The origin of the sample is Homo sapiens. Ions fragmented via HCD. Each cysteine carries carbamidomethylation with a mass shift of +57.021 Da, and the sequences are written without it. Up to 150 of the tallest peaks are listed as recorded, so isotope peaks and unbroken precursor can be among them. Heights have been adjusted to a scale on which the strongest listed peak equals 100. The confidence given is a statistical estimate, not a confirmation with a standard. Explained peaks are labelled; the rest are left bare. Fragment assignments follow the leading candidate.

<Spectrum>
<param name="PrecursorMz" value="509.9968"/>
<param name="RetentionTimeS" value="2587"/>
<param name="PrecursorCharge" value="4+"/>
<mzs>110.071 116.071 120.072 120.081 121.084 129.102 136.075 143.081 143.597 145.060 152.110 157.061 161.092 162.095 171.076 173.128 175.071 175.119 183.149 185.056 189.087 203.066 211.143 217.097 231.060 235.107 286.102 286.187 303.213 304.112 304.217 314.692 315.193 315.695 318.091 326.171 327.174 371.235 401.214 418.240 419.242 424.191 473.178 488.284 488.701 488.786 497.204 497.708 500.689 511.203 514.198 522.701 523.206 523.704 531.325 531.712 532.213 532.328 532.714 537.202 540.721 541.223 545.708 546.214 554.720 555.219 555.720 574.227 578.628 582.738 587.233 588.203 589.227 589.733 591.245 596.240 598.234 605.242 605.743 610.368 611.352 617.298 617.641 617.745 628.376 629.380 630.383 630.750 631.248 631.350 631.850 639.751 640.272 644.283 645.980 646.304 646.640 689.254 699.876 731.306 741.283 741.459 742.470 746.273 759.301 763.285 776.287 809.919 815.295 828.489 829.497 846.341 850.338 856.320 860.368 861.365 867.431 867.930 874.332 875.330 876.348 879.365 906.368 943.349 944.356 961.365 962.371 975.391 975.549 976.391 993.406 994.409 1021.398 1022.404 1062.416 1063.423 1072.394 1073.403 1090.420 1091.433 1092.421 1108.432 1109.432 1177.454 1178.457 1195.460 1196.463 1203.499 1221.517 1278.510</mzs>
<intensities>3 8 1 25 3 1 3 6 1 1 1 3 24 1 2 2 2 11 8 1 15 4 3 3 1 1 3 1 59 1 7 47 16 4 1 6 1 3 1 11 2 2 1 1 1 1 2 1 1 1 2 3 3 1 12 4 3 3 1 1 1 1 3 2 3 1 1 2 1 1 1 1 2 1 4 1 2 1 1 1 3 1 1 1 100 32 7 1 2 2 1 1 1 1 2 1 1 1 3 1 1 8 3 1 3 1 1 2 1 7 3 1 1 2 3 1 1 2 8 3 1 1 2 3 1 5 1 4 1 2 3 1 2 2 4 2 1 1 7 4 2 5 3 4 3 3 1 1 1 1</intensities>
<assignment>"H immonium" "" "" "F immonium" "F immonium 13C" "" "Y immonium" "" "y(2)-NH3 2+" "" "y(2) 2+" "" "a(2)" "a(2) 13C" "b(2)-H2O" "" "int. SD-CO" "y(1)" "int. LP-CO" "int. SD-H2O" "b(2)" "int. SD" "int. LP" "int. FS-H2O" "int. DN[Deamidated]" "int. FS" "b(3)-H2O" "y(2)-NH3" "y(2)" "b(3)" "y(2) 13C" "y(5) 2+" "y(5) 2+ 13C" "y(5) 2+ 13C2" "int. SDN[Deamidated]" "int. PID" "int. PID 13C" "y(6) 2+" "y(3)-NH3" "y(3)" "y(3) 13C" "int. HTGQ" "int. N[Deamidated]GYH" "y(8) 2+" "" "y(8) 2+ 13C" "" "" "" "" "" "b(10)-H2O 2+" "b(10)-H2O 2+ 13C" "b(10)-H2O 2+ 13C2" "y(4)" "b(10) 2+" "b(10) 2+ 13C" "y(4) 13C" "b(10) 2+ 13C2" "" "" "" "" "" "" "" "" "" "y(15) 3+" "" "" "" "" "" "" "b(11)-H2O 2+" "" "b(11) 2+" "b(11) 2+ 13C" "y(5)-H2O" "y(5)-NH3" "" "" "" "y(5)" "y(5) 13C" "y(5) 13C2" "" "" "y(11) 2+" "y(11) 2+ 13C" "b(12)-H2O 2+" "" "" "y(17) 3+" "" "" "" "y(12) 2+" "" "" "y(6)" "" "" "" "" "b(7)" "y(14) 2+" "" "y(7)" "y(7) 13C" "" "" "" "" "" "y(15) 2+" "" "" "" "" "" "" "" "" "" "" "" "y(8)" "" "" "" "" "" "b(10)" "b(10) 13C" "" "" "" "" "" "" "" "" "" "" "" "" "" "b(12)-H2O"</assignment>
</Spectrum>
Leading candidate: TSDN[Deamidated]GYHTGQFSLPIDKR - secure
Modifications: deamidation on N4
Formula: C88H133N25O31
Monoisotopic mass: 2035.9599 Da
Mass error: -0.9 ppm
Cleavages seen: 14 of 17
Organism: Homo sapiens
Neutral mass: 2035.958 Da
Residues the ladder does not order: G5-Y6, T8-Q10